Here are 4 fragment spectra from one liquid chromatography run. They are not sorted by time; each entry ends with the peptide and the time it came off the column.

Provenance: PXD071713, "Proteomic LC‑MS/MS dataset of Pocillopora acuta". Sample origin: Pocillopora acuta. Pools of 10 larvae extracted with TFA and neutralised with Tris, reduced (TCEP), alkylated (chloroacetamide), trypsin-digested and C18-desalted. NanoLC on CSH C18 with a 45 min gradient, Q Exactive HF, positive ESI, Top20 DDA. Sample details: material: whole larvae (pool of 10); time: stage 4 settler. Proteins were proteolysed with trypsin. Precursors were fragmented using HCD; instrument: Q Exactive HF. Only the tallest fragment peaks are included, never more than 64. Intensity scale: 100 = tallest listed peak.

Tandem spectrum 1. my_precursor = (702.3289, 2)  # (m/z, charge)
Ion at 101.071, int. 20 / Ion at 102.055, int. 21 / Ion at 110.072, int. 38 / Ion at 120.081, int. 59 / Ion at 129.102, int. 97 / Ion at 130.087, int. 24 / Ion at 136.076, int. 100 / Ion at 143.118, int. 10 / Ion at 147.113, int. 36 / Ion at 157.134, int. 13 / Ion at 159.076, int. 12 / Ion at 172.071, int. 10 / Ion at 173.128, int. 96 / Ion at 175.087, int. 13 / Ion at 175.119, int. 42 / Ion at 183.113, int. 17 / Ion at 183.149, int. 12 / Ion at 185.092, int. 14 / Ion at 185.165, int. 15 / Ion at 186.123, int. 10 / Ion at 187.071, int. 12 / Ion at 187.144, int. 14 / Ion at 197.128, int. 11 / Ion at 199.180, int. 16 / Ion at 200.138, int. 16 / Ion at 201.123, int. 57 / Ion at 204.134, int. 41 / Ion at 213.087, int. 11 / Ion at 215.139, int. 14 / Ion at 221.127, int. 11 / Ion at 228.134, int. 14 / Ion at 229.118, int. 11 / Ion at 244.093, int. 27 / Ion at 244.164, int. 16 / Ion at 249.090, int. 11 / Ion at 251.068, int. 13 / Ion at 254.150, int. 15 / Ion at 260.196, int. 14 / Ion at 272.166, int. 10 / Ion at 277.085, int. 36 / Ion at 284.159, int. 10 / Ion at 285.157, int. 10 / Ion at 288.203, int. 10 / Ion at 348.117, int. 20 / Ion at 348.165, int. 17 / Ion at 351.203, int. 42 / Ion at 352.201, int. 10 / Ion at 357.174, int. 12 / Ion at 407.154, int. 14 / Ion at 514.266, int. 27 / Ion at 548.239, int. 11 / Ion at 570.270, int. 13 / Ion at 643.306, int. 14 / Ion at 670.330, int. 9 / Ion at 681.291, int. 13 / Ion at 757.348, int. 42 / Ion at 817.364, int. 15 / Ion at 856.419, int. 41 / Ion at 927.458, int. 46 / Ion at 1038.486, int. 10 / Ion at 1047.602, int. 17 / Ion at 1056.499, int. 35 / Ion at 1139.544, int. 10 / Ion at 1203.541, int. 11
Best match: SLM[Oxidation]EAVNEYFGK
Assignment confidence: near certain, 99%
Other candidates: -
Assignments: 147.11 -> y1; 204.13 -> y2; 351.20 -> y3; 514.27 -> y4; 643.31 -> y5; 757.35 -> y6; 856.42 -> y7; 927.46 -> y8; 1056.50 -> y9; 1203.54 -> y10; 201.12 -> b2; 548.24 -> b5; 129.10 -> y1-H2O; 130.09 -> y1-NH3; 186.12 -> y2-H2O; 1038.49 -> y9-H2O; 1139.54 -> y10-CH4SO; 183.11 -> b2-H2O; 284.16 -> b3-CH4SO; 173.13 -> a2; 670.33 -> p-CH4SO²⁺; 244.09 -> NE internal; 249.09 -> M[Oxidation]E-CO internal; 277.09 -> M[Oxidation]E internal; 285.16 -> AVN internal; 407.15 -> NEY internal; 102.06 -> immonium E; 120.08 -> immonium F; 136.08 -> immonium Y
RT (min): 32.8

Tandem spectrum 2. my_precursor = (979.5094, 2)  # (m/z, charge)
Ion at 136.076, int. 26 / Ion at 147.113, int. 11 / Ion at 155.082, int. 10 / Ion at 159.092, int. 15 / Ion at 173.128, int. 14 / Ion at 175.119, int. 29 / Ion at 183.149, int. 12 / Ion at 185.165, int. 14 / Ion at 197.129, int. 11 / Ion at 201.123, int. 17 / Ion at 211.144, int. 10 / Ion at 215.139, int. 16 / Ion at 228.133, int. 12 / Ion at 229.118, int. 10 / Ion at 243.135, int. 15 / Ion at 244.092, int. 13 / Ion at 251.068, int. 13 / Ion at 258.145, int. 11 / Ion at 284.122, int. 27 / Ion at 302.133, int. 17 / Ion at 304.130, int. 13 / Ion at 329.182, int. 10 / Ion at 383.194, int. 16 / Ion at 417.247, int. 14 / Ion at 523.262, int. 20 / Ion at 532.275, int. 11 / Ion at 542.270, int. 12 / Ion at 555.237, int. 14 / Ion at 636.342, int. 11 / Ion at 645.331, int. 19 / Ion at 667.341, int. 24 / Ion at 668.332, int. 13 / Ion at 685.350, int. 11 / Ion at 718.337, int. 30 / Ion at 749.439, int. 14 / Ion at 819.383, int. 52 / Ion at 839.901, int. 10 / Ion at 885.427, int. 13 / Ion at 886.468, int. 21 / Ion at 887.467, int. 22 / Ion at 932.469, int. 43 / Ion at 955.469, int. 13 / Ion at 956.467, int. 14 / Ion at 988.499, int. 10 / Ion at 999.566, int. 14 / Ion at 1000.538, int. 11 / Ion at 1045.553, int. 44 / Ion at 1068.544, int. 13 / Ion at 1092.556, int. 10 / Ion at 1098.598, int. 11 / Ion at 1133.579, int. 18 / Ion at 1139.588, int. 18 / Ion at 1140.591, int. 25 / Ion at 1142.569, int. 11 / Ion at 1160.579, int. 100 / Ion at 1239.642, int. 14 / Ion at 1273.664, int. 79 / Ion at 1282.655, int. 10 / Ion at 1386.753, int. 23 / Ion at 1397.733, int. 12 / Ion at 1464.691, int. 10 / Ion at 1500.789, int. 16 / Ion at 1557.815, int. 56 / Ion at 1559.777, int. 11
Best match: EATVGNLIDLLTGEDLER
Assignment confidence: near certain, 99%
Other candidates: -
Assignments: 175.12 -> y1; 417.25 -> y3; 532.28 -> y4; 718.34 -> y6; 819.38 -> y7; 932.47 -> y8; 1045.55 -> y9; 1160.58 -> y10; 1273.66 -> y11; 1386.75 -> y12; 1500.79 -> y13; 1557.82 -> y14; 302.13 -> b3; 685.35 -> b7; 1142.57 -> y10-H2O; 284.12 -> b3-H2O; 383.19 -> b4-H2O; 555.24 -> b6-NH3; 667.34 -> b7-H2O; 668.33 -> b7-NH3; 173.13 -> TV-CO internal; 197.13 -> LT-H2O internal; 201.12 -> TV internal; 215.14 -> LT internal; 228.13 -> NL internal; 229.12 -> ID internal; 243.14 -> LE internal; 258.15 -> TVG internal; 329.18 -> ATVG internal
RT (min): 55.4

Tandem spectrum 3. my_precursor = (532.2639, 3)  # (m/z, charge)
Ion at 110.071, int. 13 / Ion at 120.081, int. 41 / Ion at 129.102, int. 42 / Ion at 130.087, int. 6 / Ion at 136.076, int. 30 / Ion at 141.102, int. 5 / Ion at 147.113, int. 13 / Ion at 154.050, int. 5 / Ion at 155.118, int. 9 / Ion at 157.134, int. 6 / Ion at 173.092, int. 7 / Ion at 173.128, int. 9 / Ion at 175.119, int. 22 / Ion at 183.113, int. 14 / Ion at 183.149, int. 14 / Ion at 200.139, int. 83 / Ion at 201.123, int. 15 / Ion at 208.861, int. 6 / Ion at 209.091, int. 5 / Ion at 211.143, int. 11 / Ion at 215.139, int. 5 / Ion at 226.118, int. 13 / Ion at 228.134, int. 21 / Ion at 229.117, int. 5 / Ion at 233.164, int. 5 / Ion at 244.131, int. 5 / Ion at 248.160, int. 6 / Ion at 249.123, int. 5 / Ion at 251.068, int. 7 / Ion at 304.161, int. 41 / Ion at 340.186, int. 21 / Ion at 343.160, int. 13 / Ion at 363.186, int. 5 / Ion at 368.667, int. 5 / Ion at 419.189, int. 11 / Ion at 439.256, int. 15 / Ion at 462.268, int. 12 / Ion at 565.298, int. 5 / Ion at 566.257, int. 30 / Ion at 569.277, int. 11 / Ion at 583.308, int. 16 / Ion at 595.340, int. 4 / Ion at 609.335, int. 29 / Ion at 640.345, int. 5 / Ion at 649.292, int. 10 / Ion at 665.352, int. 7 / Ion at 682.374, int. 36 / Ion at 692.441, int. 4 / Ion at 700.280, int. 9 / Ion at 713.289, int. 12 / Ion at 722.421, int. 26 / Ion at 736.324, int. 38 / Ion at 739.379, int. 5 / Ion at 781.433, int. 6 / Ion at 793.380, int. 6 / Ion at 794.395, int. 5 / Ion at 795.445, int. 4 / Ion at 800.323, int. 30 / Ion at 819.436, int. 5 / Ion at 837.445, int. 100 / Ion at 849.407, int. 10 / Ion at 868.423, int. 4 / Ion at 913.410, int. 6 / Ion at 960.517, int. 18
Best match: DKPLEVLSM[Oxidation]FDER
Assignment confidence: near certain, 99%
Other candidates: -
Assignments: 175.12 -> y1; 304.16 -> y2; 419.19 -> y3; 566.26 -> y4; 713.29 -> y5; 800.32 -> y6; 913.41 -> y7; 244.13 -> b2; 583.31 -> b5; 682.37 -> b6; 649.29 -> y5-CH4SO; 736.32 -> y6-CH4SO; 849.41 -> y7-CH4SO; 226.12 -> b2-H2O; 565.30 -> b5-H2O; 665.35 -> b6-NH3; 340.19 -> PLE internal; 439.26 -> PLEV internal; 120.08 -> immonium F
Probably mixed in: NIDLFTSVR [z=2] - 228.13 -> b2; 343.16 -> b3; 462.27 -> y4; 609.34 -> y5; 722.42 -> y6; 837.45 -> y7
RT (min): 34.6

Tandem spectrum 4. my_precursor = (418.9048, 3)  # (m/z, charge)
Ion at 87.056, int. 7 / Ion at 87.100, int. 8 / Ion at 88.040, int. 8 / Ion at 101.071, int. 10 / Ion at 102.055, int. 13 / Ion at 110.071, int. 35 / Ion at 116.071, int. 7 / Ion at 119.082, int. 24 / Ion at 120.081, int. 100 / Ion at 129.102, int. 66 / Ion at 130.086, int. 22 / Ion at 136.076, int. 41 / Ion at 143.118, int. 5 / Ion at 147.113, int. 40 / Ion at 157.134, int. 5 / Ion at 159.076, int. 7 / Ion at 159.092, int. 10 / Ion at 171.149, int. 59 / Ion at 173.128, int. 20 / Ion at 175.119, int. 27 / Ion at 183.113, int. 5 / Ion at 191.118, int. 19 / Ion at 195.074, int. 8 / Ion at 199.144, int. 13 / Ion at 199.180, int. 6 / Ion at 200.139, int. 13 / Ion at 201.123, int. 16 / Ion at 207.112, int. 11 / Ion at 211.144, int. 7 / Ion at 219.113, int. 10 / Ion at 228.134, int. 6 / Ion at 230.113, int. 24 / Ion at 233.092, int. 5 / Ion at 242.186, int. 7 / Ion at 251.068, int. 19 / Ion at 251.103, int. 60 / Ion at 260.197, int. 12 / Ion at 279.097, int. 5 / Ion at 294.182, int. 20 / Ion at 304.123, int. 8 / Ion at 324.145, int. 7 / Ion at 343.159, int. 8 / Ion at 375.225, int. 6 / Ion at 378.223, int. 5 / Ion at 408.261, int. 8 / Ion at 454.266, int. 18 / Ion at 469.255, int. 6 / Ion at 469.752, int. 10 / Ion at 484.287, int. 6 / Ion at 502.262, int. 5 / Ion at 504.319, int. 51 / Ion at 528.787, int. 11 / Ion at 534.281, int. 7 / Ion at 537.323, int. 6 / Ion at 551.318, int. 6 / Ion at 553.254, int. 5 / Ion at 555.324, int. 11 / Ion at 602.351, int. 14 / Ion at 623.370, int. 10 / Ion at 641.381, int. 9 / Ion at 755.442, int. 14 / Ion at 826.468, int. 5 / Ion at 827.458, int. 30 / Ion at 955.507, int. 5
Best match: VVTQWHPLFK
Assignment confidence: near certain, 99%
Other candidates: -
Assignments: 147.11 -> y1; 294.18 -> y2; 504.32 -> y4; 641.38 -> y5; 827.46 -> y6; 955.51 -> y7; 528.79 -> y8²⁺; 199.14 -> b2; 129.10 -> y1-H2O; 130.09 -> y1-NH3; 469.75 -> y7-NH3²⁺; 171.15 -> a2; 534.28 -> WHPL internal; 553.25 -> TQWH internal; 101.07 -> immonium Q; 110.07 -> immonium H; 120.08 -> immonium F; 159.09 -> immonium W
RT (min): 30.5